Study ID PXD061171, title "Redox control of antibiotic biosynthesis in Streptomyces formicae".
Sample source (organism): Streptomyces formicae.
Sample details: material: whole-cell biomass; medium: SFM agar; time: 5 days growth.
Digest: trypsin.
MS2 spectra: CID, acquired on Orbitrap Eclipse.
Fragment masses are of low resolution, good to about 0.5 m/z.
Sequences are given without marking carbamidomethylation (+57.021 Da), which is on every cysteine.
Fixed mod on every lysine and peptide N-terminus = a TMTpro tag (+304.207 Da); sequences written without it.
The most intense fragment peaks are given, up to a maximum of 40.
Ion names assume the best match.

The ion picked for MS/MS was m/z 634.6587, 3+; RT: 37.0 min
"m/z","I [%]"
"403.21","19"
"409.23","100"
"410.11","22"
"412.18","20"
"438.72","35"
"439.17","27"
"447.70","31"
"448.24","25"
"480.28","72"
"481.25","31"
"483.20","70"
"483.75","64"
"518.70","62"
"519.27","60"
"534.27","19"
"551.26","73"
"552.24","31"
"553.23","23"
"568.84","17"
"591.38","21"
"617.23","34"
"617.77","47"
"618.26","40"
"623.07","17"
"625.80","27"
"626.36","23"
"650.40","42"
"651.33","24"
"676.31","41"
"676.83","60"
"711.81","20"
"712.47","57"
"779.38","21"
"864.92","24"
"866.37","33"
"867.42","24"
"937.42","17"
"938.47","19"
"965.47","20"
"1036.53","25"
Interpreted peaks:
409.23	y3 +PHR
480.28	y4 +A
551.26	y5 +A
650.40	y6 +V
779.38	y7 +E
866.37	y8 +S
937.42	y9 +A
412.18	b5^2+
965.47	b7 +AA
1036.53	b8 +A
518.70	b8^2+
676.83	b11^2+ +SEV
711.81	b12^2+ +A
864.92	b15^2+ +APH
534.27	y5-17
617.77	b10-18^2+
410.11	y3 M+1
481.25	y4 M+1
552.24	y5 M+1
Possible identities:
1) SETNSAAASEVAAPHR | 0.99
Mods: only the fixed ones; Monoisotopic mass: 1900.9564 Da; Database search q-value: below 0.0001; Taxon: Streptomyces formicae; Order not shown by the fragments: S1-S5, P14-H15